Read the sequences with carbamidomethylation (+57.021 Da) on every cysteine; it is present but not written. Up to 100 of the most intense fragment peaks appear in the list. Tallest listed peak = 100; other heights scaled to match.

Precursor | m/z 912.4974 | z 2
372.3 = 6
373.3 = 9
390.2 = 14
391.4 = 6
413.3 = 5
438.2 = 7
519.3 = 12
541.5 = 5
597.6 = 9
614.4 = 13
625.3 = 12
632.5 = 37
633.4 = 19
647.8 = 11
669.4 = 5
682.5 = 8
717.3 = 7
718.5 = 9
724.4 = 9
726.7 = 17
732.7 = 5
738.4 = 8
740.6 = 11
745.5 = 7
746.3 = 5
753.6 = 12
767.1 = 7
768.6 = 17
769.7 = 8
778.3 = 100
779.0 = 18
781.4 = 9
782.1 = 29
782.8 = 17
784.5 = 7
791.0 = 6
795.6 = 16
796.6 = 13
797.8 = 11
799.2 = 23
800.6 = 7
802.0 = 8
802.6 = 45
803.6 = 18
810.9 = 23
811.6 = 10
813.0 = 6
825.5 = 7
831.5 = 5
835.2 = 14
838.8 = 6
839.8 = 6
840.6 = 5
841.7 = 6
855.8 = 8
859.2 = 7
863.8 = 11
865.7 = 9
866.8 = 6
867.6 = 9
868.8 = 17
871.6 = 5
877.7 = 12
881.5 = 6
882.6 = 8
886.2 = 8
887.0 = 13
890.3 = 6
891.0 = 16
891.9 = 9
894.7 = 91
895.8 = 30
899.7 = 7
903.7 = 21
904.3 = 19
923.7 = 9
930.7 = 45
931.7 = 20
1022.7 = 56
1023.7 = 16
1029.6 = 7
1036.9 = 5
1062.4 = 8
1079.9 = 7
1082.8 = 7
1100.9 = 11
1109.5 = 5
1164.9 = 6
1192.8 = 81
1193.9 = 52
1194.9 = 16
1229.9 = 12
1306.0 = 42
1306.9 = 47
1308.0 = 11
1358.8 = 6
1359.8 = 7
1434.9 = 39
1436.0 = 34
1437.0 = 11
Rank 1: VGLPVEEAVKGILEQGW [99%]
Theoretical neutral mass: 1822.9829 Da; Precursor error: -1.5 ppm; Matched intensity: 56%; Species: Homo sapiens; Neutral mass: 1822.980 Da
Peak identities: 372.3 is y3-H2O, 373.3 is y3-NH3, 390.2 is y3, 519.3 is y4, 614.4 is y5-H2O, 632.5 is y5, 633.4 is y5 isotope, 724.4 is b7, 745.5 is y6, 778.3 is y14 2+, 784.5 is y7-H2O, 795.6 is b8, 802.6 is y7, 803.6 is y7 isotope, 894.7 is b9, 895.8 is b9 isotope, 903.7 is p-H2O 2+, 930.7 is y8, 931.7 is y8 isotope, 1022.7 is b10, 1023.7 is b10 isotope, 1029.6 is y9, 1079.9 is b11, 1082.8 is y10-H2O, 1100.9 is y10, 1164.9 is a12, 1192.8 is b12, 1193.9 is b12 isotope, 1229.9 is y11, 1306.0 is b13, 1358.8 is y12, 1434.9 is b14, 1436.0 is b14 isotope

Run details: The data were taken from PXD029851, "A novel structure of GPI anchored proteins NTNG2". Origin (species): Homo sapiens. Sample conditions: strain: Expi293F; material: purified protein from PI-PLC-released cell supernatant; genotype: transient expression of HA-NTNG2; extract: HA affinity purification, in-gel chymotrypsin digest. For digestion, chymotrypsin was used. Measured on LTQ Orbitrap Velos. Fragment m/z values are accurate only to about 0.5.